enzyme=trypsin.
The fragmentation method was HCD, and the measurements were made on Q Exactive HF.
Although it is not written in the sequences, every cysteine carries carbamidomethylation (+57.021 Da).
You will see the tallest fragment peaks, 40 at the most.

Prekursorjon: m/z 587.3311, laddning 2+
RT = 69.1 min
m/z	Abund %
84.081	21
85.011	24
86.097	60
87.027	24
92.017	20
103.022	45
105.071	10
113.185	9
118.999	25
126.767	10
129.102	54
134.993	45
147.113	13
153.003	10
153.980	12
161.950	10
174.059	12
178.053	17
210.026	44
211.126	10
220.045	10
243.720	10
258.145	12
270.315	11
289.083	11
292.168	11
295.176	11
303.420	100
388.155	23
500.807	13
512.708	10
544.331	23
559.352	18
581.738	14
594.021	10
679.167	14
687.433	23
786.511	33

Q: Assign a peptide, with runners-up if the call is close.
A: (+42.01)-MDVVKAVLEK, probability 99%

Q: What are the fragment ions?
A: 147.113 is y1; 559.352 is y5; 786.511 is y7; 500.807 is y9^2; 174.059 is b1; 289.083 is b2; 388.155 is b3; 129.102 is y1-H2O; 258.145 is y2-H2O; 84.081 is K-NH3 immonium; 86.097 is L/I immonium

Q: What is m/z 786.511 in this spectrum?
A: The signal at m/z 786.511 corresponds to y7, namely the last 7 residues (VKAVLEK), charge 1+.

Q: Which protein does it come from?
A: Ribosome biogenesis regulatory protein (Dvir\GJ12069, B4LH49), residues 1 to 10.

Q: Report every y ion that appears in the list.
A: y1, y5, y7 and y9.